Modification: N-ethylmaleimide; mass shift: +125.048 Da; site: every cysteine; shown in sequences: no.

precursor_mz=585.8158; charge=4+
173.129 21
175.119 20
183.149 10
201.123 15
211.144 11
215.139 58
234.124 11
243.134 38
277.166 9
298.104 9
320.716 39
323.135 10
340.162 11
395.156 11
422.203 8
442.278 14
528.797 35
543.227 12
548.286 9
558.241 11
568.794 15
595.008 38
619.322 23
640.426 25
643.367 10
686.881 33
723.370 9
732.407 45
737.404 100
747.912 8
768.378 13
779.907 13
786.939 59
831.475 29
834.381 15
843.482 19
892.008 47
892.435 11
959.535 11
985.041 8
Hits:
- LEEADPLVTSLSSDKDPVLRR (0.99)
Formula: C100H170N28O36 | Monoisotopic mass: 2339.2333 Da | Error: +0.4 ppm | Explained intensity: 66% | Cleavages seen: 11 of 20 | Species: Drosophila melanogaster | Order not fixed by the main ion series: L1-E2, A4-D5, L11-D14, K15-D16, P17-R20
Ion assignments:
VT-CO internal	173.129
y(1)	175.119
PL-CO internal	183.149
VT internal	201.123
PL internal	211.144
a(2)	215.139
b(2)	243.134
y(5)++	320.716
y(7)++	442.278
b(5)	558.241
y(16)+++	595.008
y(5)	640.426
y(11)++	643.367
y(12)++	686.881
y(13)++	737.404
b(7)	768.378
y(14)++	786.939
y(15)++	843.482
y(16)++	892.008
y(18)++	985.041

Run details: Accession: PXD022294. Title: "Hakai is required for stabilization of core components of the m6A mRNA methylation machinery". Taxon: Drosophila melanogaster. Conditions of this sample: strain: S2R+; material: cells; genotype: control knockdown (lacZ dsRNA). Protease: trypsin. Fragmentation by HCD; spectra measured on Q Exactive Plus.